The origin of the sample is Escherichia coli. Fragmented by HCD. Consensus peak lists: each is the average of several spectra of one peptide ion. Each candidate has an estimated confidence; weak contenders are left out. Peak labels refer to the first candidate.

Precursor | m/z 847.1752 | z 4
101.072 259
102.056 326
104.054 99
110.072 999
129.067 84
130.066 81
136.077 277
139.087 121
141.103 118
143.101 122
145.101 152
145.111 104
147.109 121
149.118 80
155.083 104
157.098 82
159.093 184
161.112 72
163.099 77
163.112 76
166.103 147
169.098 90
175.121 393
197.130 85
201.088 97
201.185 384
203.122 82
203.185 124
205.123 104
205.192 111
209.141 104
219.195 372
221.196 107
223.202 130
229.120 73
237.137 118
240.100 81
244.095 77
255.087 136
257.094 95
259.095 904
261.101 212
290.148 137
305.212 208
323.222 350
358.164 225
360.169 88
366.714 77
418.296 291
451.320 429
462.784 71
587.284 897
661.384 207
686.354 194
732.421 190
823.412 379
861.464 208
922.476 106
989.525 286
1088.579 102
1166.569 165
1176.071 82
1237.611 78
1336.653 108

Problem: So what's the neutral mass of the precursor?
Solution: Computed: 3384.672 Da. Method: (m/z − 1.00728) × 4.

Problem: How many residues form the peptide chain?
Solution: Length: 27 residues.

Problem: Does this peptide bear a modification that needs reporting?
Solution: Yes, it bears an iTRAQ 8-plex tag on the N-terminus and oxidation on M10.

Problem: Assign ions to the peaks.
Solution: 110.07 -> imm(H); 587.28 -> y5; 175.12 -> y1; 823.41 -> y7; 102.06 -> imm(E); 418.30 -> b1; 989.53 -> b6; 101.07 -> imm(Q); 861.46 -> b5; 305.21 -> cleaved tag; 661.38 -> b3; 686.35 -> y6; 732.42 -> b4; 290.15 -> y2; 922.48 -> y8; 1088.58 -> b7; 104.05 -> imm(M); 201.09 -> y3-H2O(2+); 1176.07 -> b18(2+)

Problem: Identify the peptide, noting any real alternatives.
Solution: [+304.2054]-LNEAEQVLDM[+15.9949]FGDHFGLNIVHVPAEDR
Posterior probability: 0.98

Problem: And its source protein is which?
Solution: GMP synthase [glutamine-hydrolyzing] (guaA, P04079), residues 267 to 293.